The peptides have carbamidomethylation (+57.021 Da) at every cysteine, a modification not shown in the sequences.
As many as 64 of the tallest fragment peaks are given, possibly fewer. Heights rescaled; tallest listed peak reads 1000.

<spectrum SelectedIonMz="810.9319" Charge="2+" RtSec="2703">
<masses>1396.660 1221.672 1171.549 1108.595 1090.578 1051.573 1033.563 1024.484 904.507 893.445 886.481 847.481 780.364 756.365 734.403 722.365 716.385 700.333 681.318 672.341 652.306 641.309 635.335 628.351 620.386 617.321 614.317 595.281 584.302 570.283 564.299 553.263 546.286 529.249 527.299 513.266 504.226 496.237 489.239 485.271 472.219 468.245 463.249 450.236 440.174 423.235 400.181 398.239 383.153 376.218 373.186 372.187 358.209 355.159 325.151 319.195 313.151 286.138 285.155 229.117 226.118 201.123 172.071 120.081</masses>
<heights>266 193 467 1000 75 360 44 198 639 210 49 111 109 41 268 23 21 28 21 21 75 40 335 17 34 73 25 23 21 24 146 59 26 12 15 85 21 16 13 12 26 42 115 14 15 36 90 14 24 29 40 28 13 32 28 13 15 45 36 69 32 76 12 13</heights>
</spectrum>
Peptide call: DLGNLGFGLVATSGTAK
Posterior probability: 0.99
Competing matches: none in contention
PTMs: none | Monoisotopic mass: 1619.8519 Da | Precursor error: -1.6 ppm | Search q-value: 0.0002 | Protein match: Carbamoyl phosphate synthase arginine-specific large chain, chloroplastic (PPAR00522_LOCUS9383, A0A7S0YCQ4) | Position in protein: 933-949
Assignments: y3 (319.195), y4 (376.218), y5 (463.249), y6 (564.299), y7 (635.335), y8 (734.403), y9 (847.481), y10 (904.507), y11 (1051.573), y12 (1108.595), y13 (1221.672), b2 (229.117), b3 (286.138), b4 (400.181), b5 (513.266), b6 (570.283), y4-18 (358.209), y6-18 (546.286), y7-18 (617.321), y8-18 (716.385), y11-18 (1033.563), y12-18 (1090.578), b4-17 (383.153), b5-17 (496.237), b6-17 (553.263), b7-17 (700.333), b8-18 (756.365), a2 (201.123), a4 (372.187), a5 (485.271), internal GN (172.071), internal LGN (285.155), internal LGNL (398.239), imm(F) (120.081)

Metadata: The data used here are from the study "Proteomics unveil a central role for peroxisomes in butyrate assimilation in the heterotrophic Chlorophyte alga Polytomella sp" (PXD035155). Sample source (organism): Polytomella sp. SAG 198.80. Recorded for this sample: strain: SAG 198.80; material: cells; medium: HBP medium with butyrate (1 gC/L); time: exponential growth phase. Cleavage enzyme: trypsin. The instrument in this experiment was Q Exactive HF.